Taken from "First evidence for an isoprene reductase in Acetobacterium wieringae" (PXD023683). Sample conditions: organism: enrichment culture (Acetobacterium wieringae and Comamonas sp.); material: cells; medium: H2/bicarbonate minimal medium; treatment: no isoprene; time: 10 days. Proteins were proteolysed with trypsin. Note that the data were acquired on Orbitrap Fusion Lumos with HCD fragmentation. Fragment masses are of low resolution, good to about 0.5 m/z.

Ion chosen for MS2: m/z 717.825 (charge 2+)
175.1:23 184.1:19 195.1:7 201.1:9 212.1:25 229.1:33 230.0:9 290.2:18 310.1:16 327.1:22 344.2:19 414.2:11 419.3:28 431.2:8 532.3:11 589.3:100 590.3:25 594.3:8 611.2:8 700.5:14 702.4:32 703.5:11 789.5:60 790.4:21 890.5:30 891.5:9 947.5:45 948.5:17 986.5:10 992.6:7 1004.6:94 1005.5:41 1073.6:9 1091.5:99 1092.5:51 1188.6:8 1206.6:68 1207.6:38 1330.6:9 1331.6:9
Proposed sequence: NNDSGGTSIGIEDR
How sure: 99%
PTMs: none; Formula: C55H91N19O26; Calculated mass: 1433.6383 Da; Bonds covered: 12 of 13; Precursor neutral mass: 1433.635 Da; Residues the ladder does not order: none
Annotated peaks:
- y1, 175.1
- y2, 290.2
- y3, 419.3
- y4, 532.3
- y5, 589.3
- y6, 702.4
- y7, 789.5
- y8, 890.5
- y9, 947.5
- y10, 1004.6
- y11, 1091.5
- y12, 1206.6
- b2, 229.1
- b3, 344.2
- b4, 431.2
- y10-H2O, 986.5
- y11-H2O, 1073.6
- y12-H2O, 1188.6
- b2-NH3, 212.1
- b3-NH3, 327.1
- b4-NH3, 414.2
- a2, 201.1
- y5 13C, 590.3
- y6 13C, 703.5
- y7 13C, 790.4
- y8 13C, 891.5
- y9 13C, 948.5
- y10 13C, 1005.5
- y11 13C, 1092.5
- y12 13C, 1207.6